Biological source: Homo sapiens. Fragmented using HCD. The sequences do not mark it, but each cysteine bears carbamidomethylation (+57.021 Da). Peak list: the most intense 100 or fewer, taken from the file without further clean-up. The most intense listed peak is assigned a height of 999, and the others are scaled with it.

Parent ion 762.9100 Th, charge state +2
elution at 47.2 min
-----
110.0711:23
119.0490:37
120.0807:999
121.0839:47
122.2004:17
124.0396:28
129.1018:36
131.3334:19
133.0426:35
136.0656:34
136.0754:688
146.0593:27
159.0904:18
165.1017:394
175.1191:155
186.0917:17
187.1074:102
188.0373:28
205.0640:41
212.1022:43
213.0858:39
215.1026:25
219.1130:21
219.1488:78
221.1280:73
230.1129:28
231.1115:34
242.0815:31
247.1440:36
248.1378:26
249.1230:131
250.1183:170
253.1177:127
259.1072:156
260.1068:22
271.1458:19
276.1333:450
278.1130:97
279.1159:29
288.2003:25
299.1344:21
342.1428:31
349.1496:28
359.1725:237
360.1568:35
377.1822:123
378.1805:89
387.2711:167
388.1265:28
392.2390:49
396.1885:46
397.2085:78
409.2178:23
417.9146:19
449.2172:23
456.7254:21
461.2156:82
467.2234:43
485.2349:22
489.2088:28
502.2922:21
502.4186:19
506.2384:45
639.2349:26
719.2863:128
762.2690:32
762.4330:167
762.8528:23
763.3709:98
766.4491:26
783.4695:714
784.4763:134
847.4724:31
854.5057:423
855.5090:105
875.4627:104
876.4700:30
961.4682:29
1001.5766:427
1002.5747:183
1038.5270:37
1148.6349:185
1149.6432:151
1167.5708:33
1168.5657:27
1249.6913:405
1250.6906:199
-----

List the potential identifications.
FQTFFAPALDVIR [90%]

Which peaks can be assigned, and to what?
Imm-F (120.0807), Imm-F iso1 (121.0839), y1+ (175.1191), internal-DV-CO (187.1074), internal-QT-H2O (212.1022), internal-DV (215.1026), internal-FA (219.1130), internal-TF-CO (221.1280), internal-QT (230.1129), internal-TF-H2O (231.1115), a2+ (248.1378), internal-TF (249.1230), b2-NH3+ (259.1072), b2+ (276.1333), y2+ (288.2003), b3-H2O+ (359.1725), b3-NH3+ (360.1568), b3+ (377.1822), internal-TFF-H2O (378.1805), y3+ (387.2711), y7++ (392.2390), internal-TFF (396.1885), internal-PALD (397.2085), y4+ (502.2922), b4-H2O+ (506.2384), y7-NH3+ (766.4491), y7+ (783.4695), y7+ iso1 (784.4763), y8+ (854.5057), y8+ iso1 (855.5090), y9+ (1001.5766), y9+ iso1 (1002.5747), y10+ (1148.6349), y10+ iso1 (1149.6432), y11+ (1249.6913), y11+ iso1 (1250.6906)

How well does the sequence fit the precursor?
The theoretical value, m/z 762.9141, yields a relative error of -5.4 ppm.

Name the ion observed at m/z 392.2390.
The peak at m/z 392.2390 comes from y7++, that is, the last 7 residues (PALDVIR), charge 2+.

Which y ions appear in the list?
y1, y2, y3, y4, y7, y8, y9, y10 and y11.

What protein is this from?
Endothelial cell-selective adhesion molecule (ESAM, Q96AP7), residues 194 to 206.